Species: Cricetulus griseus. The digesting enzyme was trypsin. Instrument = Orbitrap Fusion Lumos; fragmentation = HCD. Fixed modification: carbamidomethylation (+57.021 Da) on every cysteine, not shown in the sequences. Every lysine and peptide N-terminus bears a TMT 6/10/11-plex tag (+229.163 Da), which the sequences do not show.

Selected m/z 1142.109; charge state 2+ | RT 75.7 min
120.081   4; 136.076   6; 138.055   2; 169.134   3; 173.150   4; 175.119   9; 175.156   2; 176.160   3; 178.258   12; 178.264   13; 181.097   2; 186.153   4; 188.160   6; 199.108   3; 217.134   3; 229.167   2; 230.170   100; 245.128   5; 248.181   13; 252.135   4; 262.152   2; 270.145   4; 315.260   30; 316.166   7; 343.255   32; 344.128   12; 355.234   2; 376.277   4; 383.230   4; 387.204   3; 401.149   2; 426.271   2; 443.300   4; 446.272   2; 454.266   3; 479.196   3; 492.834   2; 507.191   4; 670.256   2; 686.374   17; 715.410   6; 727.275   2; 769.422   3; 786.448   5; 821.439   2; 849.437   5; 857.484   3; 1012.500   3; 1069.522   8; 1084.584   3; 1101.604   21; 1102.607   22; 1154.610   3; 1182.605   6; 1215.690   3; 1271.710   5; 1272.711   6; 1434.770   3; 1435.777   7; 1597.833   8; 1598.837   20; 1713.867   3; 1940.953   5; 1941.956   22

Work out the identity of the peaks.
175.119: y1+ | 262.152: y2+ | 446.272: y4+ | 715.410: y7+ | 786.448: y8+ | 857.484: y9+ | 1101.604: y11+ | 1271.710: y13+ | 1434.770: y14+ | 1597.833: y15+ | 1940.953: y18+ | 343.255: b1+ | 686.374: b4+ | 849.437: b5+ | 1012.500: b6+ | 1069.522: b7+ | 1182.605: b8+ | 769.422: y8-NH3+ | 1084.584: y11-NH3+ | 315.260: a1+ | 821.439: a5+ | 1154.610: a8+ | 252.135: internal APT-H2O | 270.145: internal APT | 316.166: internal PFA | 344.128: internal PMD | 383.230: internal PTAL | 387.204: internal PFAA | 454.266: internal PTALA | 507.191: internal PMDY | 670.256: internal PMDYY | 727.275: internal PMDYYG | 120.081: Imm-F | 136.076: Imm-Y | 230.170: intact tag | 1102.607: y11+ 13C | 1272.711: y13+ 13C

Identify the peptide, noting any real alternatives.
LPMDYYGIPFAAPTALASR, probability 0.99